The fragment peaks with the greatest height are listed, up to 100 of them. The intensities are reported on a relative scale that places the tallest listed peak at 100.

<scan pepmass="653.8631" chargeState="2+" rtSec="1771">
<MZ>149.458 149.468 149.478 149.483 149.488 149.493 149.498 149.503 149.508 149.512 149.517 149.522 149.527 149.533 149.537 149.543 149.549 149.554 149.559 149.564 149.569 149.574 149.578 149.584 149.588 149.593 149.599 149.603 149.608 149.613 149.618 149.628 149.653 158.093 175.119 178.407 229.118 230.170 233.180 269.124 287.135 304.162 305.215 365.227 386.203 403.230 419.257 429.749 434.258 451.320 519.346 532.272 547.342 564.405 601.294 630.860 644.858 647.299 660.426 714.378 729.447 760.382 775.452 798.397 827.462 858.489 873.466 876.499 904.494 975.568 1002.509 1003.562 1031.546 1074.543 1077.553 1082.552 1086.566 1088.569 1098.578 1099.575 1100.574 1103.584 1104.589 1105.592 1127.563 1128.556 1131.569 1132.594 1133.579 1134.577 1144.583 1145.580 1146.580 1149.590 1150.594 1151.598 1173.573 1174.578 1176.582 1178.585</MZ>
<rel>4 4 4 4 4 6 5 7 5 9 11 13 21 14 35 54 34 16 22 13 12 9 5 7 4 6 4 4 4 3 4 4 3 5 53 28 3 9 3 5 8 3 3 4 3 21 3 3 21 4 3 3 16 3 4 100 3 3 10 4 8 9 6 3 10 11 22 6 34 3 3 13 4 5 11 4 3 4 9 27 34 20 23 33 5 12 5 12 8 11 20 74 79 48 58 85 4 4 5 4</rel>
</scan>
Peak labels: y1 175.119 | y2 304.162 | y4 532.272 | y5 647.299 | y6 760.382 | y7 873.466 | b1 434.258 | b2 547.342 | b3 660.426 | b4 775.452 | b6 1003.562 | y1-NH3 158.093 | y2-NH3 287.135 | a2 519.346 | a6 975.568 | parent-H2O++ 644.858 | whole tag 305.215
Peptide candidates:
1) (+304.21)-ELIDDIER [very likely, 90%]
Chemical formula: C50[13C]7H96N12[15N]2O20 | Precursor error: +1.2 ppm | Bonds covered: 6 of 7 | Neutral mass: 1305.712 Da

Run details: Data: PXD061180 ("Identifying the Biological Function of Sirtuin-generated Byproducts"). The sample is from Homo sapiens. Sample conditions: strain: HCT116; material: cell lysate; extract: soluble fraction after 48-58 °C heat gradient; multiplexed treatments: water control, O-acetyl-ADP-ribose, ADP-ribose, nicotinamide, NAD, AMP (1 mM each). Enzyme used for proteolysis: trypsin. Run on Orbitrap Fusion Lumos, fragmented with HCD.